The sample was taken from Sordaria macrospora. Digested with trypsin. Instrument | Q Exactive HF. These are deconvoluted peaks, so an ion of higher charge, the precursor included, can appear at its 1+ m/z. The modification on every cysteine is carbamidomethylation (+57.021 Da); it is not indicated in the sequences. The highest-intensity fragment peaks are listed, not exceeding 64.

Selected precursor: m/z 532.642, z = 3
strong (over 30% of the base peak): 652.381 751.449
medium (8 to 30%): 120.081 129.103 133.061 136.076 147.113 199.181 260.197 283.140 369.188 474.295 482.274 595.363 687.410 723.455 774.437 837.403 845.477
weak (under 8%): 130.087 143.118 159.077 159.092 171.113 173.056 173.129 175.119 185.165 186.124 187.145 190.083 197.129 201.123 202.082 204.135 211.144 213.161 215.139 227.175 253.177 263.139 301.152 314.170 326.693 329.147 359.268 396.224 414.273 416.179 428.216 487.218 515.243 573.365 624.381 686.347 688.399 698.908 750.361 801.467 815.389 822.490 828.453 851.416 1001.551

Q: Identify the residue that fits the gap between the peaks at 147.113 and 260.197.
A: The observed gap, 113.084, agrees with the residue mass of leucine or isoleucine (L/I), 113.084.

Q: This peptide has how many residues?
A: Peptide length = 15 residues.

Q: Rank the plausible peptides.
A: RPDILGVASNVDVIK [high, 99%]

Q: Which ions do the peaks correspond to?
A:
ion	m/z
b6	652.381
b7	751.449
y7	774.437
b4	482.274
y8	845.477
b3	369.188
a7	723.455
internal-SNV-H2O	283.140
y1-H2O	129.103
y1	147.113
y4	474.295
internal-IL-CO	199.181
b5	595.363
y6	687.410
y2	260.197
internal-VI-CO	185.165
y5	573.365
b8	822.490
internal-SNVD	416.179
y3	359.268
internal-AS	159.077
internal-SN	202.082
y1-NH3	130.087
internal-NVD	329.147
b6++	326.693
internal-VI	213.161
y10	1001.551
internal-LG	171.113
internal-NVDV	428.216
internal-IL	227.175
internal-LG-CO	143.118
internal-VDV	314.170
y8-NH3	828.453
internal-SNV	301.152

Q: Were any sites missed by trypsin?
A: Zero missed sites.

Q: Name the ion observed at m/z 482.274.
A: It is b4 at m/z 482.274: the first 4 residues (RPDI), charge 1+.